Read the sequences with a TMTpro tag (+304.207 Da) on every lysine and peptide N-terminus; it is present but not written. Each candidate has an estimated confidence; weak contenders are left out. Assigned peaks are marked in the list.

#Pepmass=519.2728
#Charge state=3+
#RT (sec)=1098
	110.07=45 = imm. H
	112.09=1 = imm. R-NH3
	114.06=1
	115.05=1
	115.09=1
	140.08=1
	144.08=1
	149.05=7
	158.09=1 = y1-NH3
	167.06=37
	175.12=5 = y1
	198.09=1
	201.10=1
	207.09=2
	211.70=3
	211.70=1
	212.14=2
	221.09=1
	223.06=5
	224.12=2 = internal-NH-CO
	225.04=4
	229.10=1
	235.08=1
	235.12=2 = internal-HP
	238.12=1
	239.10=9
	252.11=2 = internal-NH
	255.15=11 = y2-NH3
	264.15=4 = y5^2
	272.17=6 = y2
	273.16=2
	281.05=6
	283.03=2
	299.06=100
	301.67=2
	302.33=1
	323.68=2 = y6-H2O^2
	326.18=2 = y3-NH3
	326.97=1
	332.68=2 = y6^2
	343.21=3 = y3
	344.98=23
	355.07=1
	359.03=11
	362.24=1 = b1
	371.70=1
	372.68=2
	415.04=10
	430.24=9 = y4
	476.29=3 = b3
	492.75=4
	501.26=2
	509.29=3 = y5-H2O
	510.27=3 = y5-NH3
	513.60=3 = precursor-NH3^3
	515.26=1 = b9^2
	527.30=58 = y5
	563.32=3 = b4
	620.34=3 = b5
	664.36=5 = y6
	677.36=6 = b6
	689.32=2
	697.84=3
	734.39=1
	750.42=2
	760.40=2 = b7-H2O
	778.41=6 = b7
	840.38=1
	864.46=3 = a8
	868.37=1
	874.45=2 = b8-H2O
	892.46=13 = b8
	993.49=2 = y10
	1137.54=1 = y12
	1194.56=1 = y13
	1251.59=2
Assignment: GGGSGGTNHPSAPR
Reliability: 99%
Alternative assignments: n/a
Modifications: only the fixed ones
Calculated monoisotopic mass: 1554.7824 Da
Precursor error: +9.1 ppm
Bonds covered: 13 of 13
From protein: Protein PRRC2A (Prrc2a, Q7TSC1)
Location: 1065-1078
Measured neutral mass: 1554.797 Da

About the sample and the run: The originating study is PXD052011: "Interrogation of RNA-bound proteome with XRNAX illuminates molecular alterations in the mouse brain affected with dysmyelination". The sample under study is from Mus musculus. Sample conditions: material: whole brain. Digest: trypsin. Peptides were fragmented with HCD and the spectra were recorded on Q Exactive HF-X.